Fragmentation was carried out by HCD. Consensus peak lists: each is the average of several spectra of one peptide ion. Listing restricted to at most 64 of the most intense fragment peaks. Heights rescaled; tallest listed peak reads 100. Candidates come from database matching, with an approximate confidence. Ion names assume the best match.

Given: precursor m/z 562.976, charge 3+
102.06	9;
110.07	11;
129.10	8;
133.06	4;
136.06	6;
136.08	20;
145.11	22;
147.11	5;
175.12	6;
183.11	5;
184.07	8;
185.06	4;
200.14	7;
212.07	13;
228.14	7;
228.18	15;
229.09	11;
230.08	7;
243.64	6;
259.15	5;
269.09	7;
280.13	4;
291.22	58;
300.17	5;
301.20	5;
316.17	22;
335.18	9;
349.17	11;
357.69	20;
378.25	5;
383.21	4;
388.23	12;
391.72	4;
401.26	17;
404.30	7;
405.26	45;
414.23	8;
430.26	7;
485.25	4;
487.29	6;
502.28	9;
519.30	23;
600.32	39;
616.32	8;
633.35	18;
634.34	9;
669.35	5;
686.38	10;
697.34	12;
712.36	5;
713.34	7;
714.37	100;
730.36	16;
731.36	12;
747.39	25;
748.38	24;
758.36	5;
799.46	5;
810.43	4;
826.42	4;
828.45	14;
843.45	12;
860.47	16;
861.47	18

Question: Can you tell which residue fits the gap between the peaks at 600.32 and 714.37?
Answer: The spacing of 114.05 matches asparagine (N), whose residue mass is 114.04.

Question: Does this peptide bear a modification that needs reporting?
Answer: Yes; an iTRAQ 4-plex tag on the N-terminus and an iTRAQ 4-plex tag on K13.

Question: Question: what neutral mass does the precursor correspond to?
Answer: The m/z less the proton mass (1.00728), all multiplied by 3, is 1685.906 Da.

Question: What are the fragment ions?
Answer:
291.22,y1 +K(+144.10)
405.26,y2 +N
519.30,y3 +N
633.35,y4 +N
747.39,y5 +N
860.47,y6 +L
487.29,y7 2+ +I
686.38,y11 2+
316.17,b2 +(+144.10)-GN
600.32,b5 +LGN
714.37,b6 +N
388.23,y2-NH3
502.28,y3-NH3
616.32,y4-NH3
730.36,y5-NH3
843.45,y6-NH3
697.34,b6-NH3
810.43,b7-NH3
401.26,a3
200.14,int(NL-CO)
228.14,int(NL)
229.09,int(NN)
145.11,intact tag
634.34,y4 13C
731.36,y5-NH3 13C
748.38,y5 13C
861.47,y6 13C

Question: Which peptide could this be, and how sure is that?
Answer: (+144.10)-GNLGNNILNNNNK(+144.10) (high)

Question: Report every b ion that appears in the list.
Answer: b2, b5 and b6.